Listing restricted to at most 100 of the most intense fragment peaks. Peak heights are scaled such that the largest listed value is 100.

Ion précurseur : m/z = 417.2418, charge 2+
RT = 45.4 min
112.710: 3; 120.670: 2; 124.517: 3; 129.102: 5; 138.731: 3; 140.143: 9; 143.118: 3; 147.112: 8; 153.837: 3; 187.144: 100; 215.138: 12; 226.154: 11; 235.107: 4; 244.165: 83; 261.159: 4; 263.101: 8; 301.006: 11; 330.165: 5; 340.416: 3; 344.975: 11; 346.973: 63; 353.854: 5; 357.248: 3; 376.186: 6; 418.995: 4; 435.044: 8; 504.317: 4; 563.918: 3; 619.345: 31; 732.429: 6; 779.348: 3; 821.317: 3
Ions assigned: 129.10: y1-18, 147.11: y1, 187.14: a2, 215.14: b2, 226.15: y2-18, 235.11: int(DF-28), 244.17: y2, 261.16: int(FI), 263.10: int(DF), 330.17: b3, 357.25: y3, 376.19: int(LDF), 504.32: y4, 619.35: y5, 732.43: y6
Candidates: {"TLDFIPK": "98%"}
Chemical formula: C40H64N8O11
Calculated mass: 832.4695 Da
Bonds covered: 6 of 6
Residues the ladder does not order: none

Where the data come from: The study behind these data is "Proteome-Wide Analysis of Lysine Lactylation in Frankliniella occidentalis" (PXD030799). Sample species: Frankliniella sp. BIOUG14947-G11. Recorded for this sample: material: whole insect; extract: anti-lactyllysine immunoaffinity enrichment. The protease used was trypsin. The fragmentation method was HCD, and the measurements were made on Q Exactive HF.